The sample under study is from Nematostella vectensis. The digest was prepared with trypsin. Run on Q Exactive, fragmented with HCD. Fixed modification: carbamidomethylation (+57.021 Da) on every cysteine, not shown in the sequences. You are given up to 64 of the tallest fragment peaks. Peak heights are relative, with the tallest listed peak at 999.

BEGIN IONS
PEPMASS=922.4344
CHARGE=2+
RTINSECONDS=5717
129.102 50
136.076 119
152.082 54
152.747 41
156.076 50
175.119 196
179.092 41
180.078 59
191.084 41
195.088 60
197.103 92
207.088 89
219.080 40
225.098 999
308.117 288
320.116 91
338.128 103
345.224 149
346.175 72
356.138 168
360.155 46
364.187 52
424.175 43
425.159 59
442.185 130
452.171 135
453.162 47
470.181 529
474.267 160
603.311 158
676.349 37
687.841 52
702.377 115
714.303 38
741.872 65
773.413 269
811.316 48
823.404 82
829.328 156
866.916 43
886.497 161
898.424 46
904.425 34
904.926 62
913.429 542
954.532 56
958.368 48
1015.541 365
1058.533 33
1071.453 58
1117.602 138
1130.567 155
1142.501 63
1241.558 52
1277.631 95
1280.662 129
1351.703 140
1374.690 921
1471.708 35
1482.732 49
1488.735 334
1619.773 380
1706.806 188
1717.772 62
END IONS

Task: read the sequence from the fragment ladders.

Precursor m/z 922.4344, charge 2+, neutral mass 1842.854 Da.

y ions in order from the C-terminus, measured from water plus a proton (19.018):
y1 175.119: +156.101 = R
y3 345.224: +170.105 = maybe A + V, or G + L/I; order not shown
y4 474.267: +129.043 = E
y5 603.311: +129.044 = E
y6 702.377: +99.066 = V
y7 773.413: +71.036 = A
y8 886.497: +113.084 = L/I
y9 1015.541: +129.044 = E
y10 1130.567: +115.026 = D
y11 1277.631: +147.064 = F
y12 1374.690: +97.059 = P
y13 1488.735: +114.045 = N
y14 1619.773: +131.038 = M
y15 1706.806: +87.033 = S
Last y ion to MH+: 137.06 = H

b-ion series, N-terminus onward, starting at 1.007 (a proton):
b2 225.098: +224.091 = maybe H + S; order not shown
b3 356.138: +131.040 = M
b4 470.181: +114.043 = N
b6 714.303: +244.122 = maybe F + P, or L/I + M; order not shown
b7 829.328: +115.025 = D
b8 958.368: +129.040 = E
b9 1071.453: +113.085 = L/I
b10 1142.501: +71.048 = A
b11 1241.558: +99.057 = V

Putting the steps together: HSMNPFDELAVEE[gap 170.105]R. This is not a full sequence. Each L may be isoleucine.

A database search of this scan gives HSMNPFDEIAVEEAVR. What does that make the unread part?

AV weighs 170.106, for the gap of 170.105.
The whole peptide comes to 1842.857 Da, against 1842.854 measured.

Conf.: secure
Labelled peaks:
175.119 y1
191.084 int SM-CO
197.103 a2
207.088 b2-H2O
219.080 int SM
225.098 b2
338.128 b3-H2O
345.224 y3
356.138 b3
360.155 int PFD
442.185 a4
452.171 b4-H2O
470.181 b4
474.267 y4
603.311 y5
687.841 y12(2+)
702.377 y6
714.303 b6
773.413 y7
811.316 b7-H2O
829.328 b7
886.497 y8
913.429 parent-H2O(2+)
958.368 b8
1015.541 y9
1071.453 b9
1130.567 y10
1142.501 b10
1241.558 b11
1277.631 y11
1374.690 y12
1471.708 y13-NH3
1488.735 y13
1619.773 y14
1706.806 y15